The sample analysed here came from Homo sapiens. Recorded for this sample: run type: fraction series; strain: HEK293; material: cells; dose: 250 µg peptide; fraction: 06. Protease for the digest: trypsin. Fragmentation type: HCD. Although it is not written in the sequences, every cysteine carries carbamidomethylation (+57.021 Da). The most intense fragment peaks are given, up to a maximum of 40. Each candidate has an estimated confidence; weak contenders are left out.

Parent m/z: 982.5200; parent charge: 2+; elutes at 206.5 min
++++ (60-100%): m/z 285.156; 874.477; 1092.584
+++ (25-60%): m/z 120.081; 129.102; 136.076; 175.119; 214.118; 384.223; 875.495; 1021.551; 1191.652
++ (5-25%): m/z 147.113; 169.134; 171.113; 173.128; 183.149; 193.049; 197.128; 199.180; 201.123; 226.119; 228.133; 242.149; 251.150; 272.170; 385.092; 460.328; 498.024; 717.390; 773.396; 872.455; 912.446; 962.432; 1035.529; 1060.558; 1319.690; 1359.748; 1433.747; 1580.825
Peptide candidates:
1) (carb)-LGAVFNQVAFPLQYTPR - 99%
PTMs: carbamylation on the N-terminus; Chemical formula: C92H138N24O24; Share of listed intensity explained: 76%; Backbone bonds with an ion: 11 of 16; Protein's organism: Homo sapiens; Neutral mass: 1963.025 Da; Order not fixed by the main ion series: L1-G2, P11-T15
Explained peaks:
ion	m/z
y7+	874.477
y9+	1092.584
b3+	285.156
imm. F	120.081
y8+	1021.551
b4+	384.223
y10+	1191.652
b2+	214.118
a1+	129.102
imm. Y	136.076
y1+	175.119
y12+	1433.747
y2+	272.170
y13+	1580.825
int(QV)	228.133
b7+	773.396
y11+	1319.690
b8+	872.455
int(AV)	171.113
y12++	717.390
int(LQ)	242.149